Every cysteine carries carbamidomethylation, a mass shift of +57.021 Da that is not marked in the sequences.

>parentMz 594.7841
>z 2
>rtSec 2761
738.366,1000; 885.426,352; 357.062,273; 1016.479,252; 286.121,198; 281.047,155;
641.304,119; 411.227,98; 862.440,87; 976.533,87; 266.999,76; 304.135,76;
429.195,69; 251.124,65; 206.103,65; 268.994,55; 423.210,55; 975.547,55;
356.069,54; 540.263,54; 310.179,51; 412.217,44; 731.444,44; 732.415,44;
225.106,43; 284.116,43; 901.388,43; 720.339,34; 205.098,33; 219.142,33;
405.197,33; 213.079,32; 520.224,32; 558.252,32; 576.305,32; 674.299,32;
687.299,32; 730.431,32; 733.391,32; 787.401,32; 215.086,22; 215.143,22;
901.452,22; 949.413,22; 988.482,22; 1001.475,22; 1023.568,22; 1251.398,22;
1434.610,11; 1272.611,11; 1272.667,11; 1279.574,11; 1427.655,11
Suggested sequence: ATMFPTETYK (prob. 99%)
Modified residues: none
Calculated monoisotopic mass: 1187.5533 Da
Precursor mass error: +0.3 ppm
Bond coverage: 7 of 9
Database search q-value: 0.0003
Protein match: Glutathione S-transferase omega (GSTO1, C1BFM5)
Protein's organism: Oncorhynchus mykiss
Fragment annotation: 286.121 is b3-H2O, 304.135 is b3, 310.179 is y2, 411.227 is y3, 540.263 is y4, 641.304 is y5, 738.366 is y6, 885.426 is y7, 1016.479 is y8

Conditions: The sample was obtained from Oncorhynchus mykiss. Protease for the digest: trypsin. The measurements were made on TripleTOF 5600.